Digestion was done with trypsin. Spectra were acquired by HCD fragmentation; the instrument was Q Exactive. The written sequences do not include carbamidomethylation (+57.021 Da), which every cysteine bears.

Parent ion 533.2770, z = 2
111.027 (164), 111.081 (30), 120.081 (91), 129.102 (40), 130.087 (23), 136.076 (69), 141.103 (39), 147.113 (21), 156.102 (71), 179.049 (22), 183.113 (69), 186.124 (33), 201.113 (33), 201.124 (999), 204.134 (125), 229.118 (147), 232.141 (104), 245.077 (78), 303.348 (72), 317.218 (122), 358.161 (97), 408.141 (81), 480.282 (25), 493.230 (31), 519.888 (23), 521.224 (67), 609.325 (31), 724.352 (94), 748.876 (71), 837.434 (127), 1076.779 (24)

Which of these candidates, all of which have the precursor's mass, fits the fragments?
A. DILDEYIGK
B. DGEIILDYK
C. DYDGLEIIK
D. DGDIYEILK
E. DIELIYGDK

It's A: DILDEYIGK. Count the b and y ions that match: 8 for A, 1 for B, 1 for C, 1 for D and 4 for E.

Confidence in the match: 99%
Assignments:
- y1, 147.113
- y2, 204.134
- y3, 317.218
- y4, 480.282
- y5, 609.325
- y6, 724.352
- y7, 837.434
- b2, 229.118
- y1-H2O, 129.102
- y1-NH3, 130.087
- y2-H2O, 186.124
- a2, 201.124
- int(DE), 245.077
- int(LDE), 358.161
- int(DEY), 408.141
- int(LDEY), 521.224
- imm. Y, 136.076